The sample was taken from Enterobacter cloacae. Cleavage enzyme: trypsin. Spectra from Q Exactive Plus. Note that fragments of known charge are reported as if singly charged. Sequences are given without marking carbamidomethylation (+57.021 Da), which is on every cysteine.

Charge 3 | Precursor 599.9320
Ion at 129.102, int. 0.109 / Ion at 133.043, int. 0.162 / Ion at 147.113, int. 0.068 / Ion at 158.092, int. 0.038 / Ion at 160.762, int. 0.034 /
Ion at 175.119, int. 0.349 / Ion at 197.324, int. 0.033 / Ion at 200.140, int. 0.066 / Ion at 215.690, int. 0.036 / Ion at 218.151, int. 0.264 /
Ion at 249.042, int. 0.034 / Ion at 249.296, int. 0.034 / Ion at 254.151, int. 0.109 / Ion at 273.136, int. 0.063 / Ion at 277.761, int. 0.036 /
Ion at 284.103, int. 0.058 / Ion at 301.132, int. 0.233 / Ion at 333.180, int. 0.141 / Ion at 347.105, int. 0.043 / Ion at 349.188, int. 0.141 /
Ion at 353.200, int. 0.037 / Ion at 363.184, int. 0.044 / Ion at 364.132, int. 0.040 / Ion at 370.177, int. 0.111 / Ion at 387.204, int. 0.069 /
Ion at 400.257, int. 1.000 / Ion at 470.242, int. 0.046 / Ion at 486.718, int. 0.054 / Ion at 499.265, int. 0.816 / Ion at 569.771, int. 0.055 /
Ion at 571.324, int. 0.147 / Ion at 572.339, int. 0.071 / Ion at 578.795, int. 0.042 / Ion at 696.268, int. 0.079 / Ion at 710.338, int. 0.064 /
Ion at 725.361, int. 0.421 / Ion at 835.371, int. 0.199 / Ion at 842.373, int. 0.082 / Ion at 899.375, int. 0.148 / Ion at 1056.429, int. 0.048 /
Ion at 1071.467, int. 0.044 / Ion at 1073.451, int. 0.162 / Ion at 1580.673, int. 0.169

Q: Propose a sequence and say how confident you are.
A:
#1 LRDNPECADQEHN[+0.9840]AK (99%)

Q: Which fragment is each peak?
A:
147.113: y1
218.151: y2
333.180: y3
470.242: y4
842.373: y7
1073.451: y9
499.265: b4
725.361: b6
363.184: b6 2+
1071.467: b9
1580.673: b13
129.102: y1-H2O
200.140: y2-H2O
710.338: y6-NH3
1056.429: y9-NH3
347.105: int(CAD)
133.043: imm. C(cam)

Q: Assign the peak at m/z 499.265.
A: m/z 499.265 is due to b4, that is, the first 4 residues (LRDN), charge 1+.

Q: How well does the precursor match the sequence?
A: The calculated m/z is 599.9322, so the error is -0.3 ppm.